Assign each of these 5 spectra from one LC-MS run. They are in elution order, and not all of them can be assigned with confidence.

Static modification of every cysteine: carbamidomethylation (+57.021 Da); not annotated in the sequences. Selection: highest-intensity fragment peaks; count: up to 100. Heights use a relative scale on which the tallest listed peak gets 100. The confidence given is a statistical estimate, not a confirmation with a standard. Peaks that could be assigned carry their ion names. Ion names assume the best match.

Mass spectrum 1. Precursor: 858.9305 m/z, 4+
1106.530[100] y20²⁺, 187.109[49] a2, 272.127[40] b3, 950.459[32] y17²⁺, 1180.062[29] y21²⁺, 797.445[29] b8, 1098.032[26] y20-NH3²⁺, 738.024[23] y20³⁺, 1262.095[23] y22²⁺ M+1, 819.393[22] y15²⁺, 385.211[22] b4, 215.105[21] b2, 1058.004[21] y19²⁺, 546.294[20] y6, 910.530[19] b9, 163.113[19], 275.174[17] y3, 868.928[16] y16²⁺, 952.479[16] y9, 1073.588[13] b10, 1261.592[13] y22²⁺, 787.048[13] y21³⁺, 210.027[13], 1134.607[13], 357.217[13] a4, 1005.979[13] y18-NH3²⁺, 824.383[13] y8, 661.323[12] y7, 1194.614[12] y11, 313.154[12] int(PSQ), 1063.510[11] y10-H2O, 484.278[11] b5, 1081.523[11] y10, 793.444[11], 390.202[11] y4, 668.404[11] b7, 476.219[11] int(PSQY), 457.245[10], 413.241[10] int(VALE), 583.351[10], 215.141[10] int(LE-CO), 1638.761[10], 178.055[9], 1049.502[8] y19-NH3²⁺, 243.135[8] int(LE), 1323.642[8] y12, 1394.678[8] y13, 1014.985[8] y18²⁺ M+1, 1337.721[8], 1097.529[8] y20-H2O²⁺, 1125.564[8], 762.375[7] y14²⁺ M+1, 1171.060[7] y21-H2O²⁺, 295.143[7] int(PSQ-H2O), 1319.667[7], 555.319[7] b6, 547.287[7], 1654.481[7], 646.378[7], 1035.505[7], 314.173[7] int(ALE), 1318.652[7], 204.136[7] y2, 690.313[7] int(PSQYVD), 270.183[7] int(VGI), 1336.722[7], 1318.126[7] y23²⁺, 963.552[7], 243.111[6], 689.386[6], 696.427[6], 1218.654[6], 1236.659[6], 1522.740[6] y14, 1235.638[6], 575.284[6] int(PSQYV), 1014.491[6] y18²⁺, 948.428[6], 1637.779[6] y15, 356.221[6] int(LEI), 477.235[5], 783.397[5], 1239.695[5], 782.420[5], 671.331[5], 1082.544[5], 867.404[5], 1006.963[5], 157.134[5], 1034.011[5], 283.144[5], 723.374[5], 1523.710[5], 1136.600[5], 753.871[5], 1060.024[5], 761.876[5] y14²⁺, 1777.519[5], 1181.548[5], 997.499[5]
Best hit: DVGIVALEIYFPSQYVDQAELEKYDGVDAGK via the M+1 peak
P(correct): 0.99
Other candidates: n/a
Observed mass: 3431.693 Da (M+1 peak)

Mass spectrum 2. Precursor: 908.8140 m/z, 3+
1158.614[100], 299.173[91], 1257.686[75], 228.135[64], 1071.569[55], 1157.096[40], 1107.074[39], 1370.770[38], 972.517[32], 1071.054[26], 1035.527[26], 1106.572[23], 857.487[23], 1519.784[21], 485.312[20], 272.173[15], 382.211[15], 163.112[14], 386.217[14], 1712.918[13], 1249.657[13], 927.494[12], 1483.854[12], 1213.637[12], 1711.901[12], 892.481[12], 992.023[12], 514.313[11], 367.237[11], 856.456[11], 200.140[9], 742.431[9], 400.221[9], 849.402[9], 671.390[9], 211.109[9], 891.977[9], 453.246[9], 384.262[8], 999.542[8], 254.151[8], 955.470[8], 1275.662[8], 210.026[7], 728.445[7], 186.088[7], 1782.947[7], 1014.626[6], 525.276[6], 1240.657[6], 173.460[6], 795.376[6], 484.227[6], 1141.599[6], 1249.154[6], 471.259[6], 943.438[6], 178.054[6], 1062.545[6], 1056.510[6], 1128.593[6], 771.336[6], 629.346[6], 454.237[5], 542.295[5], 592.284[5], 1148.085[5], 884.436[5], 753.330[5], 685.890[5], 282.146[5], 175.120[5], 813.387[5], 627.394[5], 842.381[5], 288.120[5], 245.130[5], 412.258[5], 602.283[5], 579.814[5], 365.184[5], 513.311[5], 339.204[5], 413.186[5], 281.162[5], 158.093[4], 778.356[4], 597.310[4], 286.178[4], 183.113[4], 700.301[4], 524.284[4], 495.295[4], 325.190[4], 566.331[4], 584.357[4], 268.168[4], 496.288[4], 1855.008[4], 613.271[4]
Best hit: not identified
Observed mass: 2723.420 Da

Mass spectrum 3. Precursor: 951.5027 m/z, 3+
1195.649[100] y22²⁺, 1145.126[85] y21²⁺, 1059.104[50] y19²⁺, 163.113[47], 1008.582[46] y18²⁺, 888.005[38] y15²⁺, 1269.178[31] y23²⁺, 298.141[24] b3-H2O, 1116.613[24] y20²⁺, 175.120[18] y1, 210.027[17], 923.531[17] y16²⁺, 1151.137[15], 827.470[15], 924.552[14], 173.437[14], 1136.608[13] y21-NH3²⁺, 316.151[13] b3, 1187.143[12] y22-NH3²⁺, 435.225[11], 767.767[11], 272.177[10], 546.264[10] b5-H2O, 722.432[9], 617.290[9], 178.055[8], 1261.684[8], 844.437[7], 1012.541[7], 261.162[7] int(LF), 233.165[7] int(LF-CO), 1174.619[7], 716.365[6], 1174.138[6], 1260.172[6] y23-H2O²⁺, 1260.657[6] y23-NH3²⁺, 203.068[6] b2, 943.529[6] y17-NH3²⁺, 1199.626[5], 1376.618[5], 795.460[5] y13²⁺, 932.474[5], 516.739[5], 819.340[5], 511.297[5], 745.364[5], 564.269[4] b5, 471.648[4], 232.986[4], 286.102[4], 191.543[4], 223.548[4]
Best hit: N[+0.9840]SLFTGDTLGAGQFSFQRPLLVLVDR
P(correct): 0.90
Other candidates: n/a
Observed mass: 2851.486 Da

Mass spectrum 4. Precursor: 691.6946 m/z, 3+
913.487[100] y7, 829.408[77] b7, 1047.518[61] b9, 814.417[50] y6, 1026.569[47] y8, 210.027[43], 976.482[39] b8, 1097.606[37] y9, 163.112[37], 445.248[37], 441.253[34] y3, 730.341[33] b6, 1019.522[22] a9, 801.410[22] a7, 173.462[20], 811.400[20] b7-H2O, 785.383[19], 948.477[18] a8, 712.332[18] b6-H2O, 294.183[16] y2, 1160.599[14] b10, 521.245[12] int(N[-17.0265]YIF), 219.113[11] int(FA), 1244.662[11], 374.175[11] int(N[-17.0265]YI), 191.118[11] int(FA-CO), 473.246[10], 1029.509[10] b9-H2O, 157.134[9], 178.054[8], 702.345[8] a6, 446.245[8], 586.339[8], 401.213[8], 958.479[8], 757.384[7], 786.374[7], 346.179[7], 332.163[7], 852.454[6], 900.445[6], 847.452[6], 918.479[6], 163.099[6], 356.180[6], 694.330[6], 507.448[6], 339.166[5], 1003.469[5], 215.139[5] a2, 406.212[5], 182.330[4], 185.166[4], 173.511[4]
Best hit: ELDRDTVFALVN[-17.0265]YIFFK
P(correct): 0.70
Other candidates: n/a
Observed mass: 2072.062 Da

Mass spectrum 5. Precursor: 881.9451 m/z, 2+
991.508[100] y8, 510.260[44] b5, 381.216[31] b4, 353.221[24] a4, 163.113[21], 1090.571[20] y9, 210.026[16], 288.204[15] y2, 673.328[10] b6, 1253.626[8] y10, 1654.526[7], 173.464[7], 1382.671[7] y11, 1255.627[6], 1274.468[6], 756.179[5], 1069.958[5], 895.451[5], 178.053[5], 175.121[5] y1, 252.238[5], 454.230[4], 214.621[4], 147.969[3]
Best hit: IN[-17.0265]GIEYVPFMNVDLR
P(correct): 0.35
Other candidates: n/a
Observed mass: 1761.876 Da

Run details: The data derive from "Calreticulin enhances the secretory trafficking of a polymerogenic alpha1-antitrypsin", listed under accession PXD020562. The sample is from Homo sapiens. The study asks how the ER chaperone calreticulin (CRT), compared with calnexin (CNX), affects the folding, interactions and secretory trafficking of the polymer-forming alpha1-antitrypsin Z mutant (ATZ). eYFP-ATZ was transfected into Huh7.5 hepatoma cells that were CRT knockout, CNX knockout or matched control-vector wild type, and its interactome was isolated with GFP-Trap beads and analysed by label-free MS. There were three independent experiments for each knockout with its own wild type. Digestion enzyme: trypsin. Fragmentation used: HCD.